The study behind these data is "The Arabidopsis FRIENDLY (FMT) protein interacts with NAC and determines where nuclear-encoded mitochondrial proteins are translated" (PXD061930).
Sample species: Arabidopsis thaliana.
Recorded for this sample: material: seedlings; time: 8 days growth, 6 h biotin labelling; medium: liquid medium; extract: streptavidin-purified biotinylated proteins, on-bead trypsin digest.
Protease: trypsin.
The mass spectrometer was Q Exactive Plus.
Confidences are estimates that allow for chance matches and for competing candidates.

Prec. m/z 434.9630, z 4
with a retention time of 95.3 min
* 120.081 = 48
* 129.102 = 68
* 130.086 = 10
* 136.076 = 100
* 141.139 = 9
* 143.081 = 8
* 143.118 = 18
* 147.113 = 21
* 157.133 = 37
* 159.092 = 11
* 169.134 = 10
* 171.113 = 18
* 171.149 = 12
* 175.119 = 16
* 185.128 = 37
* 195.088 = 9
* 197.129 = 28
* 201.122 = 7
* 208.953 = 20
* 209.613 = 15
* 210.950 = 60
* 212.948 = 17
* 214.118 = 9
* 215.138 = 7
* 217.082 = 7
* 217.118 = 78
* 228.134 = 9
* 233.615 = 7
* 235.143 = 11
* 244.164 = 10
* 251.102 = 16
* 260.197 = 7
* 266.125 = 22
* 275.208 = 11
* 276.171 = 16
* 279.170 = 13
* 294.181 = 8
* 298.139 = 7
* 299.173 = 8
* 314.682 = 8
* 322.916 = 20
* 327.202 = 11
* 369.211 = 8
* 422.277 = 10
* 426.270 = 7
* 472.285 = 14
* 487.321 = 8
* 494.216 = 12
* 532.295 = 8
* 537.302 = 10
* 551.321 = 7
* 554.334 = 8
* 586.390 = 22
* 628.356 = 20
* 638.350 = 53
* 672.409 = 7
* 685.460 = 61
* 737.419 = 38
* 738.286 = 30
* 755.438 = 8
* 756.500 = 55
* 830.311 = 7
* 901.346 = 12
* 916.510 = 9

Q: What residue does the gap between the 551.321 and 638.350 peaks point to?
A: The separation is 87.029, consistent with serine (S) at residue mass 87.032.

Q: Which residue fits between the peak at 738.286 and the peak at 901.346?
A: The gap amounts to 163.060; the matching residue is tyrosine (Y) at residue mass 163.063.

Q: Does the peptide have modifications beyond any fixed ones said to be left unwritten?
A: Negative.

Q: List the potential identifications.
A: AGHPMEDYVVSEFKK
Match probability: 99%
Could also be: none

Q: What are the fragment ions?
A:
mz,ion
120.081,immonium F
129.102,y1-H2O+
130.086,y1-NH3+
136.076,immonium Y
147.113,y1+
266.125,b3+
275.208,y2+
369.211,y6++
422.277,y3+
494.216,b5+
551.321,y4+
638.350,y5+
737.419,y6+
738.286,b7+
901.346,b8+
Looks chimeric with: IAVVNLLK, charge 2, m/z 435.29; its peaks: b2+ 185.128, y2+ 260.197, y4+ 487.321, y5+ 586.390, y6+ 685.460, y7+ 756.500